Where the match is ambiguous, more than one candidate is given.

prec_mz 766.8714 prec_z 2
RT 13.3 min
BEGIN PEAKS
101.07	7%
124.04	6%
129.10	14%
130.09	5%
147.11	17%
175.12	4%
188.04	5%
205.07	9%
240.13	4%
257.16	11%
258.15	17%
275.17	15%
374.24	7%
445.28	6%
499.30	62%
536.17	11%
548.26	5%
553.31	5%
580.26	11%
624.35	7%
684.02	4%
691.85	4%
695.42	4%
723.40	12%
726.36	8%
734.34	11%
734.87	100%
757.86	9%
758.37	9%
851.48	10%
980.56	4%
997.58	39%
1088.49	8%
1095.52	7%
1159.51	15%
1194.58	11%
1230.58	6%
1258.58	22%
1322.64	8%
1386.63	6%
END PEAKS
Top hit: GM(ox)ESDPRGLEAVQK (confidence 90%)
Molecular formula: C62H105N19O24S | Calculated monoisotopic mass: 1531.7301 Da | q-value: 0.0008 | Protein: Putative GTP cyclohydrolase 1 type 2, NIF3 family (SAMN02745219_01371, A0A1M6F5F7) | Position in protein: 14-27
Marked peaks:
BEGIN PEAKS
101.07	7% = imm Q
124.04	6% = ?
129.10	14% = y1-18
130.09	5% = y1-17
147.11	17% = y1
175.12	4% = ?
188.04	5% = ?
205.07	9% = b2
240.13	4% = ?
257.16	11% = y2-18
258.15	17% = y2-17
275.17	15% = y2
374.24	7% = y3
445.28	6% = y4
499.30	62% = y9(2+)
536.17	11% = b5
548.26	5% = ?
553.31	5% = int PRGLE
580.26	11% = b11(2+)
624.35	7% = int PRGLEA
684.02	4% = ?
691.85	4% = ?
695.42	4% = ?
723.40	12% = ?
726.36	8% = ?
734.34	11% = ?
734.87	100% = precursor-64(2+)
757.86	9% = precursor-18(2+)
758.37	9% = precursor-17(2+)
851.48	10% = ?
980.56	4% = y9-17
997.58	39% = y9
1088.49	8% = b10
1095.52	7% = ?
1159.51	15% = b11
1194.58	11% = b12-64
1230.58	6% = a12
1258.58	22% = b12
1322.64	8% = b13-64
1386.63	6% = b13
END PEAKS

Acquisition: The sample was prepared from Desulfofundulus sp. TPOSR. Conditions of this sample: strain: TPOSR (DSM 110707); genome: GCF_011393055.1; material: cells; treatment: lactate (20 mM) as electron donor; time: mid-exponential phase. Protease: trypsin. Mass spectrometer: Orbitrap Exploris 480. Fragmentation method: HCD.